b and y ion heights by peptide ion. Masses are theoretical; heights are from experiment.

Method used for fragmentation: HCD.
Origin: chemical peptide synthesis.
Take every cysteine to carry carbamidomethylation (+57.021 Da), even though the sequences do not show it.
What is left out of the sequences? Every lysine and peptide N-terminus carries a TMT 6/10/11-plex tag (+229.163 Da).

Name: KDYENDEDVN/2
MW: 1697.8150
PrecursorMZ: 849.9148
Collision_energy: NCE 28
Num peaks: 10
554.806 3 b5 2+
587.428 1 b1
612.319 30 b6 2+
676.840 14 b7 2+
702.455 8 b2
734.354 100 b8 2+
783.888 61 b9 2+
865.518 1 b3
994.561 1 b4
997.375 1 y8

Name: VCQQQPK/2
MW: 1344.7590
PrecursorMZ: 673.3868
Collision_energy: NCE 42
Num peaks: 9
329.239 38 b1
376.276 16 y1
473.328 100 y2
489.269 20 b2
617.328 21 b3
729.446 7 y4
745.386 26 b4
873.445 37 b5
1017.535 12 y6

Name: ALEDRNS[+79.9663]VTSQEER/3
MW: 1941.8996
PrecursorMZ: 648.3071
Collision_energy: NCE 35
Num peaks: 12
175.119 96 y1
301.207 14 b1
304.162 100 y2
407.735 33 b5 2+
414.291 14 b2
433.204 11 y3
464.756 22 b6 2+
543.334 46 b3
561.263 13 y4
658.361 49 b4
749.342 50 y6
848.411 31 y7

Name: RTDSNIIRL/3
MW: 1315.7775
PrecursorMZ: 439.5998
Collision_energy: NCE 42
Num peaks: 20
132.102 6 y1
193.639 10 b1 2+
201.147 5 y3 2+
244.163 8 b2 2+
288.203 53 y2
301.677 100 b3 2+
345.193 8 b4 2+
386.271 3 b1
401.287 55 y3
402.214 96 b5 2+
458.756 19 b6 2+
487.319 3 b2
514.371 13 y4
628.414 7 y5
689.378 4 b4
715.446 16 y6
803.421 25 b5
830.473 3 y7
916.505 3 b6
931.521 4 y8

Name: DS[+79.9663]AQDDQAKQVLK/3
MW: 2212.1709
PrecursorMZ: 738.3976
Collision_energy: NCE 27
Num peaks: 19
345.197 63 b1
376.276 32 y1
489.360 27 y2
512.195 30 b2
537.376 15 y5 2+
572.895 12 y6 2+
588.428 13 y3
636.924 100 y7 2+
694.437 69 y8 2+
711.291 10 b4
716.487 13 y4
749.353 18 b9 2+
751.951 14 y9 2+
813.382 6 b10 2+
815.980 11 y10 2+
826.318 22 b5
851.499 43 y11 2+
862.916 11 b11 2+
941.345 24 b6

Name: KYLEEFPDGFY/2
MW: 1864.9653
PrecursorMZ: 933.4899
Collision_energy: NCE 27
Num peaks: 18
182.081 3 y1
329.150 4 y2
386.171 1 y3
561.334 28 b5 2+
587.428 6 b1
598.251 48 y5
634.868 61 b6 2+
683.395 8 b7 2+
740.908 100 b8 2+
745.319 12 y6
750.491 3 b2
769.419 55 b9 2+
842.953 63 b10 2+
863.576 5 b3
992.618 6 b4
1121.661 14 b5
1268.729 26 b6
1537.830 1 b9

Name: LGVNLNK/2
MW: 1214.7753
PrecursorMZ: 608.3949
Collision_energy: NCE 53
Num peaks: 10
343.254 71 b1
376.276 29 y1
400.276 100 b2
490.319 17 y2
499.344 27 b3
603.403 4 y3
613.387 29 b4
717.446 3 y4
726.471 1 b5
873.536 1 y6